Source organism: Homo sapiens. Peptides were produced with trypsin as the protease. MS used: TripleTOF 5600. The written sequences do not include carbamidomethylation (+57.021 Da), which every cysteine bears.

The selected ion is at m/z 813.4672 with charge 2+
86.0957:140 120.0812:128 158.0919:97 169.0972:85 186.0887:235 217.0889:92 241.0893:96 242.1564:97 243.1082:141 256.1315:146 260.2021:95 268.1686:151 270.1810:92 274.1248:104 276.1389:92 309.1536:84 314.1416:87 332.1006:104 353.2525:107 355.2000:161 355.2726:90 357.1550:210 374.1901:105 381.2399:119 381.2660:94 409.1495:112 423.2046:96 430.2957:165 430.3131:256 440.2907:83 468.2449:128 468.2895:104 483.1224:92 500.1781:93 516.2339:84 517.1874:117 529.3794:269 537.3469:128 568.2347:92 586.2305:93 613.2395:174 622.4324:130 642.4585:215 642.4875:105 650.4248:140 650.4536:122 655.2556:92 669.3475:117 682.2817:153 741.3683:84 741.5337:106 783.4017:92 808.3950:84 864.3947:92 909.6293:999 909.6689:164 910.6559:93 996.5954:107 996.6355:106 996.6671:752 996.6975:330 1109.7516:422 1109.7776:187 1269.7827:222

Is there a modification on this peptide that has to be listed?
None to report.

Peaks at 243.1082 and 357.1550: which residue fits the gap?
The gap is 114.0468, which matches asparagine (N), residue mass 114.0429.

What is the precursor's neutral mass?
1624.920 Da, the result of (m/z minus 1.00728) times 2.

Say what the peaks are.
86.0957 [immonium L/I] | 158.0919 [a2] | 186.0887 [b2] | 243.1082 [b3] | 256.1315 [int. SPA] | 260.2021 [y2] | 268.1686 [int. PAV] | 355.2000 [int. SPAV] | 355.2726 [y3-H2O] | 357.1550 [b4] | 430.2957 [y4] | 517.1874 [b5] | 529.3794 [y5] | 537.3469 [int. PAVIVG] | 613.2395 [b6-NH3] | 642.4585 [y6] | 741.5337 [y7] | 909.6293 [y9] | 996.6355 [y10] | 1109.7516 [y11] | 1269.7827 [y12]

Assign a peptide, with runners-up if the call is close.
NAGNCLSPAVIVGLLK
Match probability: 0.99
Competing matches: none close

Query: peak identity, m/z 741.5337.
m/z 741.5337 is assigned as y7, that is, the last 7 residues (VIVGLLK), charge 1+.

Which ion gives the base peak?
m/z 909.6293 is y9: the last 9 residues (PAVIVGLLK), charge 1+.

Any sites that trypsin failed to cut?
The peptide contains none.